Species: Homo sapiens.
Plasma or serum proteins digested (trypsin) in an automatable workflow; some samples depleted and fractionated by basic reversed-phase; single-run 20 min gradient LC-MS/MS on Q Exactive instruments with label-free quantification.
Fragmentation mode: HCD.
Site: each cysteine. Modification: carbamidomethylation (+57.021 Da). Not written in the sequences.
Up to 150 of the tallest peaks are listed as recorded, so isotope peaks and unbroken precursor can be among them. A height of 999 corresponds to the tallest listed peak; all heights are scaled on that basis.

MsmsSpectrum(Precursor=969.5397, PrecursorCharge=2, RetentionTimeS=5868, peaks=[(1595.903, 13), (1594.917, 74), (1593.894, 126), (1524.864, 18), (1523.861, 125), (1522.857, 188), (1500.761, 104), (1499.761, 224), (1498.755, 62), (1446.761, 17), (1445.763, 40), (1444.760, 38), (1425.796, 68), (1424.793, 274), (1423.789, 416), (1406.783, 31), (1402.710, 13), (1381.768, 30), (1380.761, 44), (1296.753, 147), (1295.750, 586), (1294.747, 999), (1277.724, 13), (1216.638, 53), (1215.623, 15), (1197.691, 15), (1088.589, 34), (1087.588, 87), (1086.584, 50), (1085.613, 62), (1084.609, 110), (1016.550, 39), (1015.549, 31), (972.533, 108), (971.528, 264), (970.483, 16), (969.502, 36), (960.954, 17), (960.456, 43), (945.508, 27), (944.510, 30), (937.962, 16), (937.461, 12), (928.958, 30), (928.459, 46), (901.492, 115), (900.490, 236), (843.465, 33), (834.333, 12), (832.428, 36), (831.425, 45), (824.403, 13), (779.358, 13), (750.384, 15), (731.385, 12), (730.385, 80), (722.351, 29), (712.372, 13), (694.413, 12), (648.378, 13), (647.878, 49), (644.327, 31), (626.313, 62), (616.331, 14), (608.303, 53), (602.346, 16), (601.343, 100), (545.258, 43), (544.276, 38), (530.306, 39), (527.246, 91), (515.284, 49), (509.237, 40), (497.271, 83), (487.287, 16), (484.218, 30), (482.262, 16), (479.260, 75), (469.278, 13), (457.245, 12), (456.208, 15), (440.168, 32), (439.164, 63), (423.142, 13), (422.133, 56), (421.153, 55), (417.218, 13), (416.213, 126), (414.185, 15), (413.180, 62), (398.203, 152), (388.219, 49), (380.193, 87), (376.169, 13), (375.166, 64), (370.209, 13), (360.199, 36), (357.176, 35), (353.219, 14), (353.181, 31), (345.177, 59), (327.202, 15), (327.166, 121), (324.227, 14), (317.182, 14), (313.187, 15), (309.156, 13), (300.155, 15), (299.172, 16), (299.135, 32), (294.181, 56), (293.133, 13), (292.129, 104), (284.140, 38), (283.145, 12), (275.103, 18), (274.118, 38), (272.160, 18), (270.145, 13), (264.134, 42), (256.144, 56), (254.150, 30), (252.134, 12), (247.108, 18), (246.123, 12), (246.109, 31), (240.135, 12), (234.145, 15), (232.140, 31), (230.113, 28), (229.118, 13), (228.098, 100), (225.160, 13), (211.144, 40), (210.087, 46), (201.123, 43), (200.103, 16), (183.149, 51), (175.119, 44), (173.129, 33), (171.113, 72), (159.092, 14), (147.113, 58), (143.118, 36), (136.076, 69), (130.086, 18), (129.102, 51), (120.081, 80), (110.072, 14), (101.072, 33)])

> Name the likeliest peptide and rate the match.
GSTVAVEPLLAGLEAGLQGR (99%)

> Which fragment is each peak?
101.072 imm(Q)
143.118 internal VA-CO
171.113 internal VA
173.129 internal TV-CO
175.119 y1+
183.149 internal PL-CO
201.123 internal TV
211.144 internal PL
228.098 b3-H2O+
229.118 internal VE
232.140 y2+
246.109 b3+
254.150 internal TVA-H2O
272.160 internal TVA
299.172 internal GLQ
300.155 internal AVE
317.182 a4+
324.227 internal PLL
327.166 b4-H2O+
345.177 b4+
360.199 y3+
370.209 internal AGLQ
388.219 a5+
398.203 b5-H2O+
416.213 b5+
417.218 b5+ isotope
487.287 a6+
497.271 b6-H2O+
515.284 b6+
530.306 y5+
601.343 y6+
602.346 y6+ isotope
616.331 a7+
626.313 b7-H2O+
644.327 b7+
647.878 y13++
648.378 y13++ isotope
712.372 y7-H2O+
730.385 y7+
731.385 y7+ isotope
843.465 y8+
900.490 y9+
901.492 y9+ isotope
971.528 y10+
972.533 y10+ isotope
1084.609 y11+
1085.613 y11+ isotope
1197.691 y12+
1277.724 y13-NH3+
1294.747 y13+
1295.750 y13+ isotope
1296.753 y13+ 2nd isotope
1423.789 y14+
1424.793 y14+ isotope
1425.796 y14+ 2nd isotope
1522.857 y15+
1523.861 y15+ isotope
1524.864 y15+ 2nd isotope
1593.894 y16+

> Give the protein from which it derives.
N-acetylmuramoyl-L-alanine amidase (PGLYRP2, Q96PD5), residues 116 to 135.

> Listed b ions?
b3, b4, b5, b6 and b7.

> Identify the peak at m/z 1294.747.
m/z 1294.747 represents y13+, namely the last 13 residues (PLLAGLEAGLQGR), charge 1+.